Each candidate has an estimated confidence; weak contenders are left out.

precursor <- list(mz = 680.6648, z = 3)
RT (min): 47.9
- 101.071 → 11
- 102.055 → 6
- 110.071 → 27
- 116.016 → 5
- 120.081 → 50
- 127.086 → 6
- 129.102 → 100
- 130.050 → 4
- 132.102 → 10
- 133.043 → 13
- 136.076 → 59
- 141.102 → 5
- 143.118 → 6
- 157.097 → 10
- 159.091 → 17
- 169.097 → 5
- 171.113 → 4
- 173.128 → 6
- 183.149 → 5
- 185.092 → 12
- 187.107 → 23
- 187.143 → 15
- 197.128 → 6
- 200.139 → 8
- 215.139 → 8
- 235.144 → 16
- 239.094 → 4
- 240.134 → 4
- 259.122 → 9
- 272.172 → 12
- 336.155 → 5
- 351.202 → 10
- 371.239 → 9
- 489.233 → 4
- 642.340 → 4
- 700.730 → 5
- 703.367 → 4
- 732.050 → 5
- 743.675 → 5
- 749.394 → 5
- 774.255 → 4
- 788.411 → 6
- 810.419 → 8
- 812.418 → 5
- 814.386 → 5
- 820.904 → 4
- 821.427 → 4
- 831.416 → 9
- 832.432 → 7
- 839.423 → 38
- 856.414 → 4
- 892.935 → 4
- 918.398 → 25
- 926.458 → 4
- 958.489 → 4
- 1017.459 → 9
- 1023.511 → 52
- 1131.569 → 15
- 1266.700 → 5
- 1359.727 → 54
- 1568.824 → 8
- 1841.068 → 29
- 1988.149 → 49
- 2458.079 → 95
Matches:
1) AKMDATANDVPSPYEVKGF (90%)
Modifications: none | Error: +2.7 ppm | Bond coverage: 7 of 18 | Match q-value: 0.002 | Protein match: Protein disulfide-isomerase A3 (Pdia3, P27773) | Position in protein: 432-450 | Protein's organism: Mus musculus | Observed mass: 2038.973 Da | Order taken from the database: A1-K2, M3-A5, T6-D9, P13-V16, K17-F19
Explained peaks:
102.055	E immonium
120.081	F immonium
136.076	Y immonium
200.139	b_2+
259.122	b_5++
351.202	y_3+
489.233	int(PYEV)
821.427	y_7-H2O+
839.423	y_7+
918.398	b_9+
926.458	y_8+
1017.459	b_10+
1023.511	y_9+

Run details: This one is from Mus musculus. The peptides were analyzed without enzymatic digestion. The instrument used was Q Exactive.